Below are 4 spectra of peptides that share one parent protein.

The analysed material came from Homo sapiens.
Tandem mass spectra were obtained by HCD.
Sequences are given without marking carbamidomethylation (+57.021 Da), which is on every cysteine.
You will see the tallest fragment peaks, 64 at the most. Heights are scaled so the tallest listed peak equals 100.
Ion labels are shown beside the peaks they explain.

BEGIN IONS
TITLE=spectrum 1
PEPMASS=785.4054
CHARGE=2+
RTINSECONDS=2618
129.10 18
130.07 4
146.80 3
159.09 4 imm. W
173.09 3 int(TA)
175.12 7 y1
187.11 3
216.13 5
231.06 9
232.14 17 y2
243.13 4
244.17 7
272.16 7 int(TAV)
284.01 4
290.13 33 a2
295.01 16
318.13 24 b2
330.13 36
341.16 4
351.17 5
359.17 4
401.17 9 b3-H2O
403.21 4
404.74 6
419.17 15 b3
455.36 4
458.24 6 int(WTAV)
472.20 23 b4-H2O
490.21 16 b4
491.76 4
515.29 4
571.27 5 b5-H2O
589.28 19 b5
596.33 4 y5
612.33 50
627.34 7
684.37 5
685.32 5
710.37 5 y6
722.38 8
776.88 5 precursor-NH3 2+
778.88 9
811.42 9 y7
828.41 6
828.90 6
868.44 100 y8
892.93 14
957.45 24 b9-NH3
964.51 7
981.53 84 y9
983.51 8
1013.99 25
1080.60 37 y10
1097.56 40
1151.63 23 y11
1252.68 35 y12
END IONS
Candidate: MWTAVIGTNNIHGR
Confidence: 0.99

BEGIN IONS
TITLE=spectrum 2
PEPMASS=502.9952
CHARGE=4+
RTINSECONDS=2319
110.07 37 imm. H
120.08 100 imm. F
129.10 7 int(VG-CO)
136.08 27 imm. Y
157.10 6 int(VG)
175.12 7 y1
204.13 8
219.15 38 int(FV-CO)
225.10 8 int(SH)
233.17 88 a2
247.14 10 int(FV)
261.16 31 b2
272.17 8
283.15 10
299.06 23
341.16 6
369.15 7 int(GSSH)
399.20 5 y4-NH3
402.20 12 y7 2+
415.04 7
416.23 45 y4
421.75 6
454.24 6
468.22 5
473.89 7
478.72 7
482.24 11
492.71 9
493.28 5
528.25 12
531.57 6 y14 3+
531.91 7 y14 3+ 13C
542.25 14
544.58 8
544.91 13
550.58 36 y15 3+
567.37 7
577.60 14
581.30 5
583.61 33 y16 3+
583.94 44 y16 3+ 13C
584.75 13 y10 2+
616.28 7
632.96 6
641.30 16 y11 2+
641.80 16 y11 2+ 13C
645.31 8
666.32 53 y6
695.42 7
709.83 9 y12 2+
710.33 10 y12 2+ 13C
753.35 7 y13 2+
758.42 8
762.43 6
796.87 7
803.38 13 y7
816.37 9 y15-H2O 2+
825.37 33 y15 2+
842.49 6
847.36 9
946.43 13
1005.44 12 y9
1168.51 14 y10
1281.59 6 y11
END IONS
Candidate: LFVGSSHLYSDHYSPSGR
Confidence: 0.99

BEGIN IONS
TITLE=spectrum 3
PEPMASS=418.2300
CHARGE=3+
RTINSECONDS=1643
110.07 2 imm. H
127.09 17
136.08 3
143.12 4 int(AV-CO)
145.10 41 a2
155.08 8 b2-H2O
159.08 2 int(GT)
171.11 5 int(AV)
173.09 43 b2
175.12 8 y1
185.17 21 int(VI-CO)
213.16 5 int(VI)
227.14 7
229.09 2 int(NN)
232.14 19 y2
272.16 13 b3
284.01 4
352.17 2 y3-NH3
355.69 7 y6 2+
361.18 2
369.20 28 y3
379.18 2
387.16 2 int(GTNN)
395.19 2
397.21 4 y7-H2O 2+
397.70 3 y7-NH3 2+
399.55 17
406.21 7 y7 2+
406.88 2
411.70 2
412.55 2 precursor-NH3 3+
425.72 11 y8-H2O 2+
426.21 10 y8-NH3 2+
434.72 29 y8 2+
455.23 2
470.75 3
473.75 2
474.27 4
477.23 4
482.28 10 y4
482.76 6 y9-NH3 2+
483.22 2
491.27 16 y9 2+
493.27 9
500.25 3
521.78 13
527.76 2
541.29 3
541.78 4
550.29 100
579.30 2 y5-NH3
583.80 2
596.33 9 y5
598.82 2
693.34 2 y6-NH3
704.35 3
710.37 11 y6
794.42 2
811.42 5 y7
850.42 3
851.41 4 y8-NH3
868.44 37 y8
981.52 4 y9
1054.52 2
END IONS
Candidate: TAVIGTNNIHGR
Confidence: 0.99

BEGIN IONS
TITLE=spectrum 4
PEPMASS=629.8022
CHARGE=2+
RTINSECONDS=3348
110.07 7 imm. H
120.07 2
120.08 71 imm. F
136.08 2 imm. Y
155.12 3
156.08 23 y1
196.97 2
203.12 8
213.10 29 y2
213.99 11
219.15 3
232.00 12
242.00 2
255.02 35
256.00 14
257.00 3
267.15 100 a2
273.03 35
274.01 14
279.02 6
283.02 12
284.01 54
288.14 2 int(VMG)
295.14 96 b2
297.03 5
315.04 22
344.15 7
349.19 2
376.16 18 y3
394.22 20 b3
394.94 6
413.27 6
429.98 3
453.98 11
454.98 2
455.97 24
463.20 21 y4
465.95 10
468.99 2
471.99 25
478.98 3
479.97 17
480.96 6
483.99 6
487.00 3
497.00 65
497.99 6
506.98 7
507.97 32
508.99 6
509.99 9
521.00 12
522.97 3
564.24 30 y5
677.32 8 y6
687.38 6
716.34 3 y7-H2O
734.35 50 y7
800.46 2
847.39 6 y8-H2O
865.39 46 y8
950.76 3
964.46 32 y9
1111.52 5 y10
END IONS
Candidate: FFVMGITSYGH
Confidence: 0.99

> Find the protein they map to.
Transmembrane protease serine 12 (TMPRSS12, Q86WS5).

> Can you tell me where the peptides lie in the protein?
LFVGSSHLYSDHYSPSGR (11-28), MWTAVIGTNNIHGR (132-145), TAVIGTNNIHGR (134-145), FFVMGITSYGH (282-292).

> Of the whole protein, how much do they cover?
Covered residues: 43/348 (12%).